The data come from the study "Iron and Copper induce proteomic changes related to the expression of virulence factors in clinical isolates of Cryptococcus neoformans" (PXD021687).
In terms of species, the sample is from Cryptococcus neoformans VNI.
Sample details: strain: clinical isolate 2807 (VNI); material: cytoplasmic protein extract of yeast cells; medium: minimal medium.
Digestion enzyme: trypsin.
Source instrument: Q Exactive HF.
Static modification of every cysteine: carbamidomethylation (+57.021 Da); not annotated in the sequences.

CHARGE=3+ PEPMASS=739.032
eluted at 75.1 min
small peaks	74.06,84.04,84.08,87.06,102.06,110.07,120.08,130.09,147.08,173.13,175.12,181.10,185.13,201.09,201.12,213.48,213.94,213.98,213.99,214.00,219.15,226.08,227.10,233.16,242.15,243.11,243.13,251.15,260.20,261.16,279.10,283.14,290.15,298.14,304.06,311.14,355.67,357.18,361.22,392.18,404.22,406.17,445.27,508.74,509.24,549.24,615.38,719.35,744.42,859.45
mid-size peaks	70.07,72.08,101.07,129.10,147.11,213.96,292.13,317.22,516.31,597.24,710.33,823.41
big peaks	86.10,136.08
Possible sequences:
  HIDCALIYQNQDEVAQGIK - 99%
Modifications: only the fixed ones
Formula: C95H151N27O32S
Monoisotopic mass: 2214.0739 Da
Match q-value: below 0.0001
From protein: Oxidoreductase (CNAG_03983, J9VH48)
Stretches of unproven order: H1-I2, D3-A5, Y8-Q11
Ion assignments: {"y1": 147.11, "y1^2+": 74.06, "y2": 260.20, "y3": 317.22, "y4": 445.27, "y5": 516.31, "y6": 615.38, "y7": 744.42, "y8": 859.45, "b2": 251.15, "b5": 597.24, "b6": 710.33, "b6^2+": 355.67, "b7": 823.41, "y1-18": 129.10, "y1-17": 130.09, "internal-AL": 185.13, "internal-QN": 243.11, "internal-YQ": 292.13, "internal-YQN": 406.17, "Imm-V": 72.08, "Imm-E-18": 84.04, "Imm-K-17": 84.08, "Imm-L/I": 86.10, "Imm-N": 87.06, "Imm-Q": 101.07, "Imm-E": 102.06, "Imm-H": 110.07, "Imm-Y": 136.08}